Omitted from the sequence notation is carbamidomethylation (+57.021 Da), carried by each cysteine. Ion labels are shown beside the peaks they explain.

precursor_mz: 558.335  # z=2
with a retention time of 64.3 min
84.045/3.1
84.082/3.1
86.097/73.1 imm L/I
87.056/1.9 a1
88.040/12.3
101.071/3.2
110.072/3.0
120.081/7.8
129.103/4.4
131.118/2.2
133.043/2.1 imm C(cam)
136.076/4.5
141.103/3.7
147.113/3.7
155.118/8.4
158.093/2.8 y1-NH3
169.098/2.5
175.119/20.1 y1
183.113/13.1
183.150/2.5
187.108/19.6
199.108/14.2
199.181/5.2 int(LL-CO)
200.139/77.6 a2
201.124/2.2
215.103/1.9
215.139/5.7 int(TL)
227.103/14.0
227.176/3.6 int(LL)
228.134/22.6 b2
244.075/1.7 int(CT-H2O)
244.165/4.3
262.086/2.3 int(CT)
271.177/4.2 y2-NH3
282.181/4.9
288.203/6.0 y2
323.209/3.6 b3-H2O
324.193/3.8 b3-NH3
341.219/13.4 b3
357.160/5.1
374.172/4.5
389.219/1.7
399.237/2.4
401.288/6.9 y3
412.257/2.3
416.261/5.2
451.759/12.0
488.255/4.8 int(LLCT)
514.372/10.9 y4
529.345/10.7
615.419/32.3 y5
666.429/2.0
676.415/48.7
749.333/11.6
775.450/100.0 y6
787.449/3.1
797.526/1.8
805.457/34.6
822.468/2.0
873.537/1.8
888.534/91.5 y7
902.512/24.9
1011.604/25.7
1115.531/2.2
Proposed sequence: NLLCTLILR, 99%
Share of listed intensity explained: 59%; Cleavages seen: 7 of 8; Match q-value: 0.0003; Source protein: Biotin--(Acetyl-CoA-carboxylase) ligase (FUT82_04140, A0A0B7GR48); Residues whose order the peaks leave open: N1-L2
Likely also present: DVPEFLQLR [z=2] - 215.103 (b2), 416.261 (y3), 529.345 (y4), 676.415 (y5), 805.457 (y6), 902.512 (y7)

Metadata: The proteins had been digested by trypsin. Recorded on Q Exactive.